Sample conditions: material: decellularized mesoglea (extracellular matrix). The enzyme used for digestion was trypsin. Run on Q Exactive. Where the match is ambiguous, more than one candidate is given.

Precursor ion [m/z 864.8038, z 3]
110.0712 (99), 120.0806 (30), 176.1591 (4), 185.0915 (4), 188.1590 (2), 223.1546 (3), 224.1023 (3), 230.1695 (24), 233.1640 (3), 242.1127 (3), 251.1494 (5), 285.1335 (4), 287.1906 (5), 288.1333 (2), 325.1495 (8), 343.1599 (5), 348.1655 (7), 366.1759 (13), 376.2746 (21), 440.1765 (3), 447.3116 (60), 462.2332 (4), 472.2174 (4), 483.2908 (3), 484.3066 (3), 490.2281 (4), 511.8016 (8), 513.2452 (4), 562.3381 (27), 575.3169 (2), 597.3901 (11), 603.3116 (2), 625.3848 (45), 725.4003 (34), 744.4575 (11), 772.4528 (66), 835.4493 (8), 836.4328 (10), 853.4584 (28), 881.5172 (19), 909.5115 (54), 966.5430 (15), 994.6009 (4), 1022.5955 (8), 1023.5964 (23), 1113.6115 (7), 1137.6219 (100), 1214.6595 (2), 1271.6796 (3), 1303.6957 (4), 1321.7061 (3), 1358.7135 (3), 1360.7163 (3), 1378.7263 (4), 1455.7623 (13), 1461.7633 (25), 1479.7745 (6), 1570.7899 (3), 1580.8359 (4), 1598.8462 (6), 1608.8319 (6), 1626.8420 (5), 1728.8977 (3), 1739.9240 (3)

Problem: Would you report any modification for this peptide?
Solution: Yes, it bears a TMT 6/10/11-plex tag on the N-terminus and a TMT 6/10/11-plex tag on K19.

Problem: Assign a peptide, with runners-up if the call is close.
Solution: [TMT6plex]-GPQLFHLDPSGTFIQYDAK[TMT6plex]
Probability correct: 99%
Other contenders: none found

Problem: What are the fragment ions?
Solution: imm H 110.0712 | imm F 120.0806 | int PS 185.0915 | int HL-CO 223.1546 | int PSG-H2O 224.1023 | tag ion 230.1695 | int PSG 242.1127 | int HL 251.1494 | int FH 285.1335 | b1 287.1906 | int PSGT 343.1599 | int HLD 366.1759 | y1 376.2746 | y2 447.3116 | a3 484.3066 | int PSGTF 490.2281 | b7++ 511.8016 | int FHLD 513.2452 | y3 562.3381 | a4 597.3901 | int PSGTFI 603.3116 | b4 625.3848 | y4 725.4003 | a5 744.4575 | b5 772.4528 | y5-H2O 835.4493 | y5-NH3 836.4328 | y5 853.4584 | a6 881.5172 | b6 909.5115 | y6 966.5430 | a7 994.6009 | b7 1022.5955 | y7 1113.6115 | b8 1137.6219 | y8 1214.6595 | y9 1271.6796 | b10-H2O 1303.6957 | b10 1321.7061 | y10 1358.7135 | b11-H2O 1360.7163 | b11 1378.7263 | y11 1455.7623 | b12-H2O 1461.7633 | b12 1479.7745 | y12 1570.7899 | a13 1598.8462 | b13-H2O 1608.8319 | b13 1626.8420 | b14 1739.9240

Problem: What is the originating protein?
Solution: Proteasome subunit alpha type (NEMVEDRAFT_v1g168163, A7S9Y7), residues 150 to 168.